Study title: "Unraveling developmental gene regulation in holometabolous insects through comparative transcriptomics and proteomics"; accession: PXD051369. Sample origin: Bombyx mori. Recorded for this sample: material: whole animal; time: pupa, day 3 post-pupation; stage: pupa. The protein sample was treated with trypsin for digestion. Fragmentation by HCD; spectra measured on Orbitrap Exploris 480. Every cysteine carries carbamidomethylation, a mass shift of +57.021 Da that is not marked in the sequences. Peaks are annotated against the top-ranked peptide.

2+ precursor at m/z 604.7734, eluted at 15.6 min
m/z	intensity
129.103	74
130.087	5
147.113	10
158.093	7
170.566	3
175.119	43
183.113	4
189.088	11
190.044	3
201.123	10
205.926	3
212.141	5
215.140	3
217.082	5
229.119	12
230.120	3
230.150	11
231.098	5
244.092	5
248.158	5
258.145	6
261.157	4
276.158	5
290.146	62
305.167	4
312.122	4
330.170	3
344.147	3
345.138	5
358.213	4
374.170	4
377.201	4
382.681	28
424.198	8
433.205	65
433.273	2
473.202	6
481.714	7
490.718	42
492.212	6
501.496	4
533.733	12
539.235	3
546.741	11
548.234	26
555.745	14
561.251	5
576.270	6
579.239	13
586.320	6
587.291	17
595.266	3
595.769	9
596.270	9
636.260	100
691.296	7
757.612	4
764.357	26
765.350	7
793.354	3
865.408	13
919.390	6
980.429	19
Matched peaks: y1 = 175.119, y2 = 290.146, y4 = 492.212, y5 = 579.239, y6 = 636.260, y7 = 764.357, y7++ = 382.681, y8 = 865.408, y8++ = 433.205, y9 = 980.429, y9++ = 490.718, y10++ = 548.234, b2 = 229.119, b3 = 344.147, b9 = 919.390, y1-NH3 = 158.093, y7-NH3++ = 374.170, y8-H2O++ = 424.198, y9-H2O++ = 481.714, y10-H2O++ = 539.235, a2 = 201.123, prec-H2O++ = 595.769, prec-NH3++ = 596.270, int N(deam)T-CO = 189.088, int TK-H2O = 212.141, int N(deam)T = 217.082, int TK = 230.150
Best match: LDN(deam)TKGSSDDR
How sure: near certain, 99%
Mods: deamidation on N3 | Formula: C46H77N15O23 | Theoretical neutral mass: 1207.5317 Da | Bonds covered: 9 of 10 | Neutral mass: 1207.532 Da | Order taken from the database: S8-D9